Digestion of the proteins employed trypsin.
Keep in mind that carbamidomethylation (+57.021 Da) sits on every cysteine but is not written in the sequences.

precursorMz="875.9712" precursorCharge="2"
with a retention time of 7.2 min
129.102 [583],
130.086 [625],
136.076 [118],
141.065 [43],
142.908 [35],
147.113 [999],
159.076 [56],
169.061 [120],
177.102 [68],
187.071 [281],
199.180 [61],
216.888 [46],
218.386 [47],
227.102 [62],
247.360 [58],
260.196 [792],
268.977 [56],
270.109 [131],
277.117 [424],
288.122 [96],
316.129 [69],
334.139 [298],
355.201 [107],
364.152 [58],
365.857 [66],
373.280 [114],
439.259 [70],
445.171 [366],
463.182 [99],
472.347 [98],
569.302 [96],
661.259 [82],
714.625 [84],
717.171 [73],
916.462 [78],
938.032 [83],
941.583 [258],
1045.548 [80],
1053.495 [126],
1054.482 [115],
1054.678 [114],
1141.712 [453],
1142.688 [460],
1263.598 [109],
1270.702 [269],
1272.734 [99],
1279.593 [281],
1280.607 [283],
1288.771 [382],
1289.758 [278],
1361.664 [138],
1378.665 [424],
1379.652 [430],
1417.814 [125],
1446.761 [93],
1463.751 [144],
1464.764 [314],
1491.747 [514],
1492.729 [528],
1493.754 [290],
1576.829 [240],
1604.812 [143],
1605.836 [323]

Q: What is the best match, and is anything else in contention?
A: EGFEFSISRPEVIIK
Conf.: confident
Runners-up: none found

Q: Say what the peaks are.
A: 147.113 = y1, 260.196 = y2, 373.280 = y3, 472.347 = y4, 941.583 = y8, 1288.771 = y11, 1417.814 = y12, 187.071 = b2, 334.139 = b3, 463.182 = b4, 1053.495 = b9, 1279.593 = b11, 1378.665 = b12, 1491.747 = b13, 129.102 = y1-18, 130.086 = y1-17, 169.061 = b2-18, 316.129 = b3-18, 445.171 = b4-18, 159.076 = a2, 1463.751 = a13, 227.102 = int(PE), 277.117 = int(FE), 364.152 = int(EFS), 1280.607 = b11+i

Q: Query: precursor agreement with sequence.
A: The deviation from the calculated m/z of 875.9723 is -1.3 ppm.

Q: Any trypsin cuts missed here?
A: Zero missed sites.

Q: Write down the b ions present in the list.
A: b2, b3, b4, b9, b11, b12 and b13.

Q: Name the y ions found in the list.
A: y1, y2, y3, y4, y8, y11 and y12.